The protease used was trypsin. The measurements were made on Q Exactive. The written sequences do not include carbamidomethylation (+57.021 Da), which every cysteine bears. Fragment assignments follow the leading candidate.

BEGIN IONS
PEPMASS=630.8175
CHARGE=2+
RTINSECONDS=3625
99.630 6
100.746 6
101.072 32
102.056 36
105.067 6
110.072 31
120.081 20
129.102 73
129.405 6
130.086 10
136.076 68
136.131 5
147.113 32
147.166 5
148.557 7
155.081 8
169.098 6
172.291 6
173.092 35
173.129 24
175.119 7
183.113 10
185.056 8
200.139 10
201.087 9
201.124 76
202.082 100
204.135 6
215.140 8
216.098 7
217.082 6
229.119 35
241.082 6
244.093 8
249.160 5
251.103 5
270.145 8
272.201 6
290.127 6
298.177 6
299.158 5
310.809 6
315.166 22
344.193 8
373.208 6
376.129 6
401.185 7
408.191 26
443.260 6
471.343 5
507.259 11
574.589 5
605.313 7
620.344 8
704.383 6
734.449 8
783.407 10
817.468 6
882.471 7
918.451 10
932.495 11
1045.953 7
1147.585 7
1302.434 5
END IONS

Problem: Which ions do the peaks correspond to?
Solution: 147.113 = y1; 204.135 = y2; 408.191 = y4; 507.259 = y5; 620.344 = y6; 783.407 = y7; 202.082 = b2; 315.166 = b3; 129.102 = y1-H2O; 130.086 = y1-NH3; 344.193 = y4-CH4SO; 443.260 = y5-CH4SO; 882.471 = y8-CH4SO; 185.056 = b2-NH3; 136.076 = immonium Y

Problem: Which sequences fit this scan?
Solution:
1) SNIYYIVGM[Oxidation]GK: 99%

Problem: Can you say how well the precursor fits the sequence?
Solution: m/z (calc) = 630.8183; error = -1.2 ppm.

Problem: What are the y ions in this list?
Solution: y1, y2, y4, y5, y6 and y7.

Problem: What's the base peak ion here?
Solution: The m/z 202.082 peak is b2, meaning the first 2 residues (SN), charge 1+.